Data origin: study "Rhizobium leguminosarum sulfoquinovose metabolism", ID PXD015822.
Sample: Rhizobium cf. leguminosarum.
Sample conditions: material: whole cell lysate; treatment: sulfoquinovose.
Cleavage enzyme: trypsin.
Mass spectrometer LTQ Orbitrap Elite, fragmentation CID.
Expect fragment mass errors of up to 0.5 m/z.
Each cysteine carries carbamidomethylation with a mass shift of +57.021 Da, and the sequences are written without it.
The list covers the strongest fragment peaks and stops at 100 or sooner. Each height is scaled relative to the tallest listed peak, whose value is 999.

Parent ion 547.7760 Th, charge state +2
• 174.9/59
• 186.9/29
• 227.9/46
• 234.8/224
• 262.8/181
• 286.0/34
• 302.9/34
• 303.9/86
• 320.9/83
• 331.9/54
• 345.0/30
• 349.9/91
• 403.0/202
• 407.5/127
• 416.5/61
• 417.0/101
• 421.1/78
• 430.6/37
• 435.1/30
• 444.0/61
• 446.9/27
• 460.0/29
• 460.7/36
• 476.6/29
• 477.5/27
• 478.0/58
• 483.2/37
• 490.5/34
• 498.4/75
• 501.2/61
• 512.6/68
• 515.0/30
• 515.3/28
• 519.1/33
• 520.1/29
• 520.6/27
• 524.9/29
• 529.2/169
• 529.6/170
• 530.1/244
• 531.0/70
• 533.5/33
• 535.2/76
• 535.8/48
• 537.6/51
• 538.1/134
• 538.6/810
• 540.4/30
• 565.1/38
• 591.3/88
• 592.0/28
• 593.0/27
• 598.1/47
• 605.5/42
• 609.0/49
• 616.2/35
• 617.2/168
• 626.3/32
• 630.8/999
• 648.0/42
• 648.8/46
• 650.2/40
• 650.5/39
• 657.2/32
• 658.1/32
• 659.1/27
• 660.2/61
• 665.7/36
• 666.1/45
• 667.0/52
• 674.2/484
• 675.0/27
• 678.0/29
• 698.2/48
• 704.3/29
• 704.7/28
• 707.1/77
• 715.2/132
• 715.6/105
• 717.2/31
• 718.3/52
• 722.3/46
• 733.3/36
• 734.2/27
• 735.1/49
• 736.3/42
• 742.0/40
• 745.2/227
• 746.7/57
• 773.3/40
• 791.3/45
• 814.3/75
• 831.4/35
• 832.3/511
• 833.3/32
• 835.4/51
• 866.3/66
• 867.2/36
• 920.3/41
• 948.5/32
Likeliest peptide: DFSAGSILER
Estimated confidence: 0.50
Alternative assignments: DFSAGSIIER (confidence 0.50)
Peaks accounted for (first sequence): 174.9: y1+, 234.8: a2+, 262.8: b2+, 286.0: y2-H2O+, 303.9: y2+, 331.9: b3-H2O+, 349.9: b3+, 403.0: b4-H2O+, 407.5: y8-H2O++, 417.0: y3+, 460.0: b5-H2O+, 478.0: b5+, 530.1: y4+, 531.0: y4+ iso1, 538.6: precursor-H2O++, 565.1: b6+, 617.2: y5+, 657.2: y6-NH3+, 660.2: b7-H2O+, 674.2: y6+, 675.0: y6+ iso1, 678.0: b7+, 745.2: y7+, 791.3: b8+, 814.3: y8-H2O+, 832.3: y8+, 833.3: y8+ iso1, 920.3: b9+